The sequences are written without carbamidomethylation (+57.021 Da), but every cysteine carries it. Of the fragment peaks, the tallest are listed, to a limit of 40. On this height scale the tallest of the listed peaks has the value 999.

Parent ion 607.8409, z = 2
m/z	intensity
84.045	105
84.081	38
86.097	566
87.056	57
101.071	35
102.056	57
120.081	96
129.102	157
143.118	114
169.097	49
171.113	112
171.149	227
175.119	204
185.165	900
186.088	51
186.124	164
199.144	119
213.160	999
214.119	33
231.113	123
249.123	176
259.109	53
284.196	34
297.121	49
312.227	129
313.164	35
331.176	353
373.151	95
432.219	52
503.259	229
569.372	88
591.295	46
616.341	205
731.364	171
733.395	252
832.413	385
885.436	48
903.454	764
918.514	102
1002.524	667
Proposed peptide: VLVATDLAQER [very high]
Elemental formula: C52H91N15O18; Calculated mass: 1213.6667 Da; Precursor error: +0.5 ppm; Share of listed intensity explained: 71%; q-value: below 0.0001; Residues whose order the peaks leave open: V1-L2, Q9-E10
Annotated peaks: 213.160: b2; 185.165: a2; 903.454: y8; 1002.524: y9; 86.097: L/I immonium; 832.413: y7; 503.259: y4; 616.341: y5; 175.119: y1; 731.364: y6; 312.227: b3; 143.118: int(VA-CO); 171.113: int(VA); 84.045: E-H2O immonium; 102.056: E immonium; 432.219: y3; 885.436: y8-H2O; 101.071: Q immonium; 284.196: int(LVA)

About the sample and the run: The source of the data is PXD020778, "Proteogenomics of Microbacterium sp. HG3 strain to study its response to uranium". Organism(s): Microbacterium sp. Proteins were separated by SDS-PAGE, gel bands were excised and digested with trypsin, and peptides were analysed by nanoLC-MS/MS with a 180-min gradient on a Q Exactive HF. Sample conditions: strain: HG3. Digest: trypsin. The experiment used Q Exactive HF as its mass spectrometer.